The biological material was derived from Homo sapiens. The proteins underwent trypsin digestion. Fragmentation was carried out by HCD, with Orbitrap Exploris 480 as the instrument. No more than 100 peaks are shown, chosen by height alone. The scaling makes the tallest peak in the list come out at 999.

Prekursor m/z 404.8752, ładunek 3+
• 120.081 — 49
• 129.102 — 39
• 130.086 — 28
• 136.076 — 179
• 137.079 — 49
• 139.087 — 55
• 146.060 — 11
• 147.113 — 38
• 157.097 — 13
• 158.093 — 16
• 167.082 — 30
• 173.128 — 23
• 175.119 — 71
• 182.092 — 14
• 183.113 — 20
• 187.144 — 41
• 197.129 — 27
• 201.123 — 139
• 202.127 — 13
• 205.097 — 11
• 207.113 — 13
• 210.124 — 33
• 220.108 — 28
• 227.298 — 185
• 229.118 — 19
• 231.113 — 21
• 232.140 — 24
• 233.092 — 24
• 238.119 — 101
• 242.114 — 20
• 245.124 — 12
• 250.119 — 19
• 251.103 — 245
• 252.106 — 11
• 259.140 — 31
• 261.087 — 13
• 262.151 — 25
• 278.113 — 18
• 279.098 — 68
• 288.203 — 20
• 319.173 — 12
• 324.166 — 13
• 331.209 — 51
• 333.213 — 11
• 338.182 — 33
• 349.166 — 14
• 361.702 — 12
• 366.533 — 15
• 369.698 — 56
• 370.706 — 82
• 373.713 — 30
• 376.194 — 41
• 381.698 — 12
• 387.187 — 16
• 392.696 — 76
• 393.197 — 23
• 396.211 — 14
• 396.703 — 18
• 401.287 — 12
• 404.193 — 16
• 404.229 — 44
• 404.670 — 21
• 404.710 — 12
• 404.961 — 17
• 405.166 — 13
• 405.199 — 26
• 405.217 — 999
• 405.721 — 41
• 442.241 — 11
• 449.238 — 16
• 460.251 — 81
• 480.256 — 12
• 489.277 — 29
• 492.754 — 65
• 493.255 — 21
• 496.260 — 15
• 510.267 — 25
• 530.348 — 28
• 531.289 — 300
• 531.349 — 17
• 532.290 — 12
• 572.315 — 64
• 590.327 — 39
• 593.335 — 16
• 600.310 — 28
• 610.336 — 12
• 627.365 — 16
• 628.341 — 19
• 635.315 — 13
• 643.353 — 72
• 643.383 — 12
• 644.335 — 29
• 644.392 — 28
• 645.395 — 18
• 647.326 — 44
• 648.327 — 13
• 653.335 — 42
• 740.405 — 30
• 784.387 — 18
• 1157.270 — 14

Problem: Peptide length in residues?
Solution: Number of residues: 10.

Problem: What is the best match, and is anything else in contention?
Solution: DLSIHHTFSR (99%)

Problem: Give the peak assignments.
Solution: immonium F 120.081, y1-NH3+ 158.093, y1+ 175.119, a2+ 201.123, a2+ isotope 202.127, b2+ 229.118, y2-NH3+ 245.124, y2+ 262.151, y5++ 324.166, y9+++ 366.533, y6++ 392.696, y6++ isotope 393.197, y7++ 449.238, y8++ 492.754, y8++ isotope 493.255, y4+ 510.267, y5+ 647.326, y5+ isotope 648.327, y6+ 784.387